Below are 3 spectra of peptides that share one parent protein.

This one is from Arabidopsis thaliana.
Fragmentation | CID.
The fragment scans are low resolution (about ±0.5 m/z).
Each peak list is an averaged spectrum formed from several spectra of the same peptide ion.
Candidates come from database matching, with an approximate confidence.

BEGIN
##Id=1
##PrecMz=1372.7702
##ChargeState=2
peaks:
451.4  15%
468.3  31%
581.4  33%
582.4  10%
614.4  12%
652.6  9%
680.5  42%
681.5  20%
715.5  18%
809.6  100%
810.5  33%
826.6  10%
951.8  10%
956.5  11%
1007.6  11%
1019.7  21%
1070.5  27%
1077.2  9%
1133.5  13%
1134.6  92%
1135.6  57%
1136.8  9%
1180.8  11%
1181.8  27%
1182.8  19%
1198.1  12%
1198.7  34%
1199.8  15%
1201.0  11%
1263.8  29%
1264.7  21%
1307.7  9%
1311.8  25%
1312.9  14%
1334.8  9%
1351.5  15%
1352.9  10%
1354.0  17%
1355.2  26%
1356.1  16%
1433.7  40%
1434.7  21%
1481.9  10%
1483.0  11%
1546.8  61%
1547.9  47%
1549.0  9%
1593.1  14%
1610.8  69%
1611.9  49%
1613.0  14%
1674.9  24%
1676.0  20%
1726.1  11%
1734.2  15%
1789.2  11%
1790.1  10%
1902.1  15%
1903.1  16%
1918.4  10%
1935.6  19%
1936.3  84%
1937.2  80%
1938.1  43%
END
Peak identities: 451.4 -> y1 +K[iTRAQ8plex] | 614.4 -> y2 +Y | 715.5 -> y3 +T | 956.5 -> y5 +LQ | 1070.5 -> y6 +N | 1198.7 -> y7 +Q | 1311.8 -> y8 +I | 1481.9 -> y10 +VA | 1610.8 -> y11 +E | 1726.1 -> y12 +D | 1936.3 -> y14 +PI | 468.3 -> b1 +[iTRAQ8plex]-Y | 581.4 -> b2 +L | 680.5 -> b3 +V | 809.6 -> b4 +E | 1019.7 -> b6 +PI | 1134.6 -> b7 +D | 1263.8 -> b8 +E | 1433.7 -> b10 +VA | 1546.8 -> b11 +I | 1674.9 -> b12 +Q | 1789.2 -> b13 +N | 1902.1 -> b14 +L | 652.6 -> a3 | 582.4 -> b2 M+1 | 681.5 -> b3 M+1 | 810.5 -> b4 M+1 | 1135.6 -> b7 M+1 | 1199.8 -> y7 M+1 | 1264.7 -> b8 M+1 | 1312.9 -> y8 M+1 | 1434.7 -> b10 M+1 | 1483.0 -> y10 M+1 | 1547.9 -> b11 M+1 | 1611.9 -> y11 M+1 | 1676.0 -> b12 M+1 | 1790.1 -> b13 M+1 | 1903.1 -> b14 M+1 | 1937.2 -> y14 M+1
Suggested sequence: [iTRAQ8plex]-YLVEPIDEVAIQNLQTYK[iTRAQ8plex]
Probability correct: 99%

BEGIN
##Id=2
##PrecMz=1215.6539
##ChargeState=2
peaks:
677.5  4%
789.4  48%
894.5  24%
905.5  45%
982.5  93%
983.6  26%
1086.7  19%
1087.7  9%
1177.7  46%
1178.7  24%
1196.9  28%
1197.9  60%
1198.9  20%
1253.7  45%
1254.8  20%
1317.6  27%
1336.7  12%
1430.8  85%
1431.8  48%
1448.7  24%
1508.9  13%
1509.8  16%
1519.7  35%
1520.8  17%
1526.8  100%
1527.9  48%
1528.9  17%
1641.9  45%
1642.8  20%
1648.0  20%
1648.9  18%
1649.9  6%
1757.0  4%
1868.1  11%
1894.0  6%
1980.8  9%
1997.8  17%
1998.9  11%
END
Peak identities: 982.5 -> y7 | 1196.9 -> y9 +TI | 1253.7 -> y10 +G | 1526.8 -> y12 +C[Carbamidomethyl]L | 1641.9 -> y13 +D | 1868.1 -> y15 +LI | 789.4 -> b4 | 1177.7 -> b7 +DC[Carbamidomethyl]L | 1448.7 -> b10 +GTI | 1519.7 -> b11 +A | 1648.0 -> b12 +Q | 894.5 -> y6-NH3 | 1509.8 -> y12-NH3 | 1317.6 -> b9-H2O | 1430.8 -> b10-H2O | 983.6 -> y7 M+1 | 1254.8 -> y10 M+1 | 1431.8 -> b10-H2O M+1 | 1520.8 -> b11 M+1 | 1527.9 -> y12 M+1 | 1642.8 -> y13 M+1 | 1648.9 -> b12 M+1
Suggested sequence: [iTRAQ8plex]-EELIDC[Carbamidomethyl]LGTIAQSGTSK[iTRAQ8plex]
Probability correct: 99%

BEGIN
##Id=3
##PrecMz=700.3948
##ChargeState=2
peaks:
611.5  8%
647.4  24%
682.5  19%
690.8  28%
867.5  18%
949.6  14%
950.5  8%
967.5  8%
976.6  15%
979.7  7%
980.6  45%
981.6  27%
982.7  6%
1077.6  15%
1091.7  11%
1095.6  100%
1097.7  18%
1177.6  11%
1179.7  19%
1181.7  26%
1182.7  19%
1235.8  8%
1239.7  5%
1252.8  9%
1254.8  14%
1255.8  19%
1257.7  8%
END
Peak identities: 611.5 -> y2 +C[Carbamidomethyl]K[iTRAQ8plex] | 682.5 -> y3 +A | 867.5 -> y5 +NA | 980.6 -> y6 +L | 647.4 -> b3 +[iTRAQ8plex]-DLN | 949.6 -> b6 +AAC[Carbamidomethyl] | 950.5 -> b6 M+1 | 981.6 -> y6 M+1
Suggested sequence: [iTRAQ8plex]-DLNAAC[Carbamidomethyl]K[iTRAQ8plex]
Probability correct: 99%

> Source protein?
Heat shock protein 90-5, chloroplastic (HSP90-5, Q9SIF2).

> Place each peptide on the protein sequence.
EELIDCLGTIAQSGTSK (160-176), YLVEPIDEVAIQNLQTYK (563-580), DLNAACK (686-692).

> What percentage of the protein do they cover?
A total of 42 of 780 residues (5%).